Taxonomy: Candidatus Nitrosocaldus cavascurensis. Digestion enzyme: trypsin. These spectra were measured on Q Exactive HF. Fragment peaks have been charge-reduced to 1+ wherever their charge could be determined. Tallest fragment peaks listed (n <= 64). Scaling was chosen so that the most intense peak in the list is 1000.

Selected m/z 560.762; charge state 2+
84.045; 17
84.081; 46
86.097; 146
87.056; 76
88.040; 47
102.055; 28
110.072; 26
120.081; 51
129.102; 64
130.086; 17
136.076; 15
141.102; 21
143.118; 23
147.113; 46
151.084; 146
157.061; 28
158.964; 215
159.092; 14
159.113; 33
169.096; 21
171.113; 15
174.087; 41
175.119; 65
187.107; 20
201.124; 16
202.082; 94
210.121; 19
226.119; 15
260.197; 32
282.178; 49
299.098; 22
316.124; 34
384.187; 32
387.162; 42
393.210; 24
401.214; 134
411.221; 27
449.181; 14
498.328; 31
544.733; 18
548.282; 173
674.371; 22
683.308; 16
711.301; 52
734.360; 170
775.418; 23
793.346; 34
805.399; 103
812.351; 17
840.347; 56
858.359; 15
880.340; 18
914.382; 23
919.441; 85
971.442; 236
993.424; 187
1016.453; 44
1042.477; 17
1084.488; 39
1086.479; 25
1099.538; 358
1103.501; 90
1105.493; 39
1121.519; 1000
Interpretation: NSNAWFPER [0.99]
PTMs: none
Chemical formula: C50H69N15O15
Theoretical neutral mass: 1119.5098 Da
Matched intensity: 25%
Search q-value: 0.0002
From protein: Uncharacterized protein (NCAV_0096, A0A2K5ANS5)
Residues the ladder does not order: N1-S2, P7-E8
Peak labels:
m/z 548.282: y4
m/z 734.360: y5
m/z 401.214: y3
m/z 805.399: y6
m/z 202.082: b2
m/z 919.441: y7
m/z 87.056: a1
m/z 175.119: y1
m/z 120.081: imm(F)
m/z 387.162: b4
m/z 174.087: a2
m/z 316.124: b3
m/z 384.187: y3-NH3
m/z 102.055: imm(E)
m/z 299.098: b3-NH3
m/z 84.045: imm(E-H2O)
m/z 159.092: imm(W)